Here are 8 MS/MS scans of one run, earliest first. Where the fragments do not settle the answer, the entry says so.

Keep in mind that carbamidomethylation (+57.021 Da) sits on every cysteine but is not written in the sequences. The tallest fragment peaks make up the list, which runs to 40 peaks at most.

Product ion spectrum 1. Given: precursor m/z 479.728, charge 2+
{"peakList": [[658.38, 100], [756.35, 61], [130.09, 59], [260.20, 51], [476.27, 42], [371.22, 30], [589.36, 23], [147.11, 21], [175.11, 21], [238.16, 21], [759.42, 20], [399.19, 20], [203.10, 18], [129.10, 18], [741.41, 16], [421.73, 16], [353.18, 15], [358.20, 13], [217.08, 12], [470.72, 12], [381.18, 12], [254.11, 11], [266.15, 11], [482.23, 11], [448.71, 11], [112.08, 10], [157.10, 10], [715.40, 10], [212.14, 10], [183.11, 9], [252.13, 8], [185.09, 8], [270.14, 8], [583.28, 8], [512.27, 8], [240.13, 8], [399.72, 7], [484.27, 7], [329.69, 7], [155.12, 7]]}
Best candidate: TTS[+79.9663]LSEIK (0.99)
Ions assigned: y1 (147.11), y2 (260.20), y4 (476.27), y5 (589.36), y6 (756.35), b2 (203.10), y1-H2O (129.10), y1-NH3 (130.09), y6-H3PO4 (658.38), y6-H3PO4²⁺ (329.69), y7-H3PO4 (759.42), b2-H2O (185.09), a2 (175.11), p-H2O²⁺ (470.72), internal SE (217.08)

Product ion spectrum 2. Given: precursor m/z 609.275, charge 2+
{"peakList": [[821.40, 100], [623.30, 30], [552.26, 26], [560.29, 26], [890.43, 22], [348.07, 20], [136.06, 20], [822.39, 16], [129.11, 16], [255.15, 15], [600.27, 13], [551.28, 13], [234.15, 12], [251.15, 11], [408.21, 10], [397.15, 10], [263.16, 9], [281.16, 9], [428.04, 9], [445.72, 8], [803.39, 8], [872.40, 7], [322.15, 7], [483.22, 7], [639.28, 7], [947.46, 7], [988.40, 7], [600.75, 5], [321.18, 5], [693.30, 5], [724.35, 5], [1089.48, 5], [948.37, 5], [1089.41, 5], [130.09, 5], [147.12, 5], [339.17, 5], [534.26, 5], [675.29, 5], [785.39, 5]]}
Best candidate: KTS[+79.9663]PTAGSSSSK (0.99)
Ions assigned: y2 (234.15), y3 (321.18), y4 (408.21), y6 (552.26), y7 (623.30), y8 (724.35), y9 (821.40), y10 (988.40), b3 (397.15), y1-NH3 (130.09), y6-H2O (534.26), y9-H2O (803.39), y10-H3PO4 (890.43), y10-H3PO4²⁺ (445.72), p-H3PO4²⁺ (560.29), p-H2O²⁺ (600.27), p-NH3²⁺ (600.75)

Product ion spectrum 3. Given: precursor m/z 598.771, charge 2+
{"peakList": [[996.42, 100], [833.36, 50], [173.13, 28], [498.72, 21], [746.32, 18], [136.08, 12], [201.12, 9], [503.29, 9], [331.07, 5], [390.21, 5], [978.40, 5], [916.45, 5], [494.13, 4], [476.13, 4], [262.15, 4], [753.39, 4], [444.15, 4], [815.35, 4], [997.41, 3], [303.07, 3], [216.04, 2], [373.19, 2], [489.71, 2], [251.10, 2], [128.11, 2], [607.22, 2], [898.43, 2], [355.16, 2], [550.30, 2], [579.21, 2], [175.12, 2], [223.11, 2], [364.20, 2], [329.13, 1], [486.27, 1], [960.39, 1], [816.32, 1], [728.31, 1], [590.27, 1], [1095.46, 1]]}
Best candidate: TVYSY[+79.9663]IQSR (0.99)
Ions assigned: y1 (175.12), y2 (262.15), y3 (390.21), y4 (503.29), y5 (746.32), y6 (833.36), y7 (996.42), y7²⁺ (498.72), b2 (201.12), y4-NH3 (486.27), y5-H2O (728.31), y6-H2O (815.35), y6-NH3 (816.32), y7-H2O (978.40), y7-H2O²⁺ (489.71), a2 (173.13), internal YS-CO (223.11), internal YS (251.10), internal SY[+79.9663]-CO (303.07), internal SY[+79.9663] (331.07), internal SY[+79.9663]I (444.15), internal YSY[+79.9663] (494.13), Imm-Y (136.08), Imm-Y(ph) (216.04)

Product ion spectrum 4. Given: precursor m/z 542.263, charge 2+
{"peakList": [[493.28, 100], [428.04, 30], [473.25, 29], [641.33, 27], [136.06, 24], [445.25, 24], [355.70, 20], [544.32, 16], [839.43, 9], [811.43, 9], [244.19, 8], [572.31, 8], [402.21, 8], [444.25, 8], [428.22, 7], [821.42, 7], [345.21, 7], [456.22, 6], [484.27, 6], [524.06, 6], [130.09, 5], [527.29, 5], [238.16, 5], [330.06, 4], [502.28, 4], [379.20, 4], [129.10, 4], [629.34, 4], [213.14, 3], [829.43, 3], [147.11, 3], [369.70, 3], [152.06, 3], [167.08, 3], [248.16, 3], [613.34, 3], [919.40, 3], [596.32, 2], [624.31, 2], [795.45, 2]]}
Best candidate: RTSGAVS[+79.9663]PTK (0.99)
Source protein: (thale cress) hypothetical protein (At1g16520, A0A178W1A5)
Ions assigned: y1 (147.11), y2 (248.16), y3 (345.21), b4 (402.21), b5 (473.25), b6 (572.31), y1-H2O (129.10), y1-NH3 (130.09), y9-H3PO4 (829.43), b5-NH3 (456.22), b7-H3PO4 (641.33), b8-H3PO4²⁺ (369.70), b9-H3PO4 (839.43), b9-H2O (919.40), a5 (445.25), a6 (544.32), p-H3PO4²⁺ (493.28)

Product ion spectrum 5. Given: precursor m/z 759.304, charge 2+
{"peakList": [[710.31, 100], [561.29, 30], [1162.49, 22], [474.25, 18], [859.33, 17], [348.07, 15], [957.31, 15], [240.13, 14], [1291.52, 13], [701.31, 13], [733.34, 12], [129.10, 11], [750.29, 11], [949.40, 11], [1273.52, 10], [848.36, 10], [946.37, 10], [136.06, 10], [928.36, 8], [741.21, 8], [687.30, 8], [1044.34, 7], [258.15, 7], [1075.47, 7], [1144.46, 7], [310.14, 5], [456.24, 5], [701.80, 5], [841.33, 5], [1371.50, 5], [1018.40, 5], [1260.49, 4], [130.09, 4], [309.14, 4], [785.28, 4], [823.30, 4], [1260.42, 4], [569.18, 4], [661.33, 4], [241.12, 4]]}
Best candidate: KESGS[+79.9663]TDGDSPTEK (0.65); or KES[+79.9663]GSTDGDSPTEK (0.30); or KESGST[+79.9663]DGDSPTEK (0.05)
Same sequence; the site is what is uncertain.
Ions assigned for the first candidate: y4 (474.25), y5 (561.29), y7 (733.34), y8 (848.36), y9 (949.40), y12 (1260.49), b2 (258.15), b7 (785.28), b9 (957.31), b10 (1044.34), b13 (1371.50), y1-H2O (129.10), y1-NH3 (130.09), y4-H2O (456.24), y11-H3PO4 (1075.47), y12-H3PO4 (1162.49), y13-H3PO4 (1291.52), b2-H2O (240.13), b7-H3PO4 (687.30), b9-H3PO4 (859.33), b10-H3PO4 (946.37), b12-H3PO4 (1144.46), b13-H3PO4 (1273.52), p-H3PO4²⁺ (710.31), p-H2O²⁺ (750.29)

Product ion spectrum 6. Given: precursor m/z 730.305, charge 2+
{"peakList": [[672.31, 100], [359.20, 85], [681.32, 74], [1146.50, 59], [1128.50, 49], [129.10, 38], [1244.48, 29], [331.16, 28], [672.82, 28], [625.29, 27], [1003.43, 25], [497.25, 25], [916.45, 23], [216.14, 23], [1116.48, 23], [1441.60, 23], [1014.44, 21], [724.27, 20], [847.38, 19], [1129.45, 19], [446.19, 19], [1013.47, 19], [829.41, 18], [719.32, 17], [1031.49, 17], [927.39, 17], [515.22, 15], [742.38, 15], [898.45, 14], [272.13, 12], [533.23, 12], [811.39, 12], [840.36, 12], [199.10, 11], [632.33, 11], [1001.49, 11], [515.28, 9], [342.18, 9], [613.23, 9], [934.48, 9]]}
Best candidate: SKDDSSVQSS[+79.9663]PSR (0.95); or SKDDSSVQS[+79.9663]SPSR (0.05)
Same sequence; the site is what is uncertain.
Ions assigned for the first candidate: y3 (359.20), y5 (613.23), y7 (840.36), y8 (927.39), y10 (1129.45), y11 (1244.48), b2 (216.14), b3 (331.16), b4 (446.19), b7 (719.32), b8 (847.38), y3-NH3 (342.18), y6-NH3 (724.27), y7-H3PO4 (742.38), y8-H3PO4 (829.41), y9-H3PO4 (916.45), y10-H3PO4 (1031.49), y11-H3PO4 (1146.50), b2-NH3 (199.10), b5-H2O (515.22), b10-H3PO4 (1003.43), p-H3PO4²⁺ (681.32)

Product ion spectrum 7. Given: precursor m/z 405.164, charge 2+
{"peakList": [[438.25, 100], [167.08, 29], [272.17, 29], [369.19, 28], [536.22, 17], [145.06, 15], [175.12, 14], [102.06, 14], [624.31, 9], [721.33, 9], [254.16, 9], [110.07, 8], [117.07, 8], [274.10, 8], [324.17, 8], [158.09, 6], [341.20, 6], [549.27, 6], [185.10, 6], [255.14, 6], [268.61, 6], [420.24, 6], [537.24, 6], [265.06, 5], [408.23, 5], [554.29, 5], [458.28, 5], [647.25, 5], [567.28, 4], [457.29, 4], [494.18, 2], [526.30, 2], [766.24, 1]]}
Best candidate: SGEPS[+79.9663]PR (0.99)
Source protein: Syntaxin-121 (SYP121, Q9ZSD4)
Ions assigned: y1 (175.12), y2 (272.17), y4 (536.22), y4²⁺ (268.61), b2 (145.06), b3 (274.10), y1-NH3 (158.09), y2-H2O (254.16), y2-NH3 (255.14), y3-H3PO4 (341.20), y4-H3PO4 (438.25), y5-H3PO4 (567.28), y5-H2O (647.25), y6-H3PO4 (624.31), a2 (117.07)

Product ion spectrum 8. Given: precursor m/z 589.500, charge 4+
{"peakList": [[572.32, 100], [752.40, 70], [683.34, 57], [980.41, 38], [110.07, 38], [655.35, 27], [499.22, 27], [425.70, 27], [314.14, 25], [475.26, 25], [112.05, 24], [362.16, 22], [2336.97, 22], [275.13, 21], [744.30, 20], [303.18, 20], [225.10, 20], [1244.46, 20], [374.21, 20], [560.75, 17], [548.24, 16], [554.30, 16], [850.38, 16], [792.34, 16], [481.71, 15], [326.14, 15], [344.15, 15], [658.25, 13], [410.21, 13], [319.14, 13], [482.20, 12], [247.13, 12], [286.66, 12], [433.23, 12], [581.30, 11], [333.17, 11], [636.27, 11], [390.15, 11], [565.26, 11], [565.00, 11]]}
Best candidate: HSHHHSSSTPSAAT[+79.9663]PT[+79.9663]PTAGAR (0.55); or HSHHHSSSTPS[+79.9663]AATPT[+79.9663]PTAGAR (0.20); or HSHHHSSST[+79.9663]PSAATPT[+79.9663]PTAGAR (0.10); or HSHHHSSS[+79.9663]TPSAATPT[+79.9663]PTAGAR (0.05)
Same sequence; the site is what is uncertain.
Ions assigned for the first candidate: y3 (303.18), y4 (374.21), y5 (475.26), y6 (572.32), y6²⁺ (286.66), y8 (850.38), y8²⁺ (425.70), b2 (225.10), b3 (362.16), b4 (499.22), b5 (636.27), b10²⁺ (548.24), y6-H2O (554.30), y7-H3PO4 (655.35), y8-H3PO4 (752.40), b3-H2O (344.15), b7-H2O (792.34), b9-H2O (980.41), b14-H2O²⁺ (744.30), p-H3PO4⁴⁺ (565.00), internal HH-CO (247.13), internal HH (275.13), Imm-H (110.07)

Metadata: Species: Arabidopsis thaliana. Phosphopeptide-enriched protein digests from Arabidopsis plants analysed by LC-MS/MS on a TripleTOF 5600. The protein sample was treated with trypsin for digestion. Measured on TripleTOF 5600.